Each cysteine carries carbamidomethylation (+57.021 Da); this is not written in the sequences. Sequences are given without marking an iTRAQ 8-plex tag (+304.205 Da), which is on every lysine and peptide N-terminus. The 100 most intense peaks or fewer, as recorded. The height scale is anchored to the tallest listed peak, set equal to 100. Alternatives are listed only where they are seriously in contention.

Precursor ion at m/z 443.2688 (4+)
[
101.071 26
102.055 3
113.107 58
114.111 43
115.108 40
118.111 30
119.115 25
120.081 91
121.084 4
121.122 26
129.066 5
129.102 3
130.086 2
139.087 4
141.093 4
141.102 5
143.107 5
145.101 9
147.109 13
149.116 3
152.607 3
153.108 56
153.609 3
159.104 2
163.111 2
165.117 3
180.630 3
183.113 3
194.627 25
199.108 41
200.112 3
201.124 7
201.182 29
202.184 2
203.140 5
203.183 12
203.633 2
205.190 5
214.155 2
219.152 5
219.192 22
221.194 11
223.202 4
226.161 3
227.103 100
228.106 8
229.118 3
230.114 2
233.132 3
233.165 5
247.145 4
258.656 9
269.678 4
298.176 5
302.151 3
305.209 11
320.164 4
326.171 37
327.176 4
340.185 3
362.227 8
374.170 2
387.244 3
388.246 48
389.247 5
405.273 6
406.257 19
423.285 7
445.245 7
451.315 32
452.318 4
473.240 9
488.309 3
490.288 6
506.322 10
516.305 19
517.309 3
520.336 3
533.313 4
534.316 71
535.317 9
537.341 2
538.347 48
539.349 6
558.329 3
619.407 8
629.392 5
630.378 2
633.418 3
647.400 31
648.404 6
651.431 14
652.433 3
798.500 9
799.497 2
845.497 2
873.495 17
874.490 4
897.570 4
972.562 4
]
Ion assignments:
* 451.315 = y1 +K
* 226.161 = y1++
* 538.347 = y2 +S
* 269.678 = y2++
* 651.431 = y3 +L
* 798.500 = y4 +F
* 897.570 = y5 +V
* 406.257 = b1 +T
* 534.316 = b2 +Q
* 647.400 = b3 +I
* 873.495 = b5 +PE
* 972.562 = b6 +V
* 520.336 = y2-H2O
* 633.418 = y3-H2O
* 516.305 = b2-H2O
* 629.392 = b3-H2O
* 630.378 = b3-NH3
* 506.322 = a2
* 619.407 = a3
* 845.497 = a5
* 326.171 = internal PEV
* 340.185 = internal IPE
* 473.240 = internal PEVF
* 101.071 = Imm-Q
* 102.055 = Imm-E
* 305.209 = tag ion
* 113.107 = reporter ion
* 114.111 = reporter ion
* 115.108 = reporter ion
* 118.111 = reporter ion
* 119.115 = reporter ion
* 121.122 = reporter ion
* 327.176 = internal PEV isotope
* 452.318 = y1 isotope
* 517.309 = b2-H2O isotope
* 535.317 = b2 isotope
* 539.349 = y2 isotope
* 648.404 = b3 isotope
* 652.433 = y3 isotope
* 799.497 = y4 isotope
* 874.490 = b5 isotope
ID: TQIPEVFLSK [near certain]
Molecular formula: C68[13C]14H136N18[15N]2O22
Precursor mass error: -4.9 ppm
Backbone bonds with an ion: 8 of 9
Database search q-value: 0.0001
From protein: Vitamin D-binding protein (GC, A0A8C2RP84)
Taxon: Capra hircus
Order not fixed by the main ion series: P4-E5

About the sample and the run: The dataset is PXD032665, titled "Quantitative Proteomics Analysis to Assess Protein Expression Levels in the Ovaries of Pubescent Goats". The biological source of the sample is Capra hircus. Sample conditions: strain: Anhui white goat; material: ovary; itraq mix: prepubertal and pubertal ovaries. The protease used was trypsin. The experiment used Q Exactive HF as its mass spectrometer.